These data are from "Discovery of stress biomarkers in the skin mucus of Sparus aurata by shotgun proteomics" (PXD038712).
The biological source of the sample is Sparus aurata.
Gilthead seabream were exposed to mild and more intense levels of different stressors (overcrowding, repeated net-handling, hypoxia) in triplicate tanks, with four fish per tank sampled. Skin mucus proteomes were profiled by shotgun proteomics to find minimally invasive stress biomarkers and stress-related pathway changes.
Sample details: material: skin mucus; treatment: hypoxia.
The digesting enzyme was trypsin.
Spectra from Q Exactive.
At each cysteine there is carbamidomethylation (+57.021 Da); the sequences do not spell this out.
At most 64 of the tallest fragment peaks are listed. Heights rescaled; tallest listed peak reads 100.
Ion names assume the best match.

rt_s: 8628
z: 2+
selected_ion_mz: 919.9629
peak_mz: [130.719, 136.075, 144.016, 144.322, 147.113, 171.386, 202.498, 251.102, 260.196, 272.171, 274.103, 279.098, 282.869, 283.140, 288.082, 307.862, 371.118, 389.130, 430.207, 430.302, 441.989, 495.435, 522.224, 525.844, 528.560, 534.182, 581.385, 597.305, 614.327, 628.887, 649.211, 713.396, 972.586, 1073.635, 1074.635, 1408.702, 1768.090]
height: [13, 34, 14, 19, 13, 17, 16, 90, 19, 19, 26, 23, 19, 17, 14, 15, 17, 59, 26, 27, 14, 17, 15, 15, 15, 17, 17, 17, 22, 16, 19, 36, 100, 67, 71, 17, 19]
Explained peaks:
147.11	y(1)
260.20	y(2)
430.30	y(4)
972.59	y(9)
1073.64	y(10)
279.10	b(2)
534.18	b(5)-H2O
649.21	b(6)-H2O
251.10	a(2)
274.10	int(TGD)
283.14	int(PAN)
288.08	int(GDD)
389.13	int(TGDD)
430.21	int(PANF)
614.33	int(PANFLA)
136.08	immonium Y
1074.64	y(10) isotope
Sequences that fit: {"DYTGDDVTPANFLAVLK": "strong"}
Chemical formula: C83H127N19O28
Calculated mass: 1837.9098 Da
Precursor mass error: +0.8 ppm
Share of listed intensity explained: 65%
Bonds covered: 6 of 16
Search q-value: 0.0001
Protein's organism: Sparus aurata
Stretches of unproven order: D1-Y2, T3-V7, P9-L13, A14-V15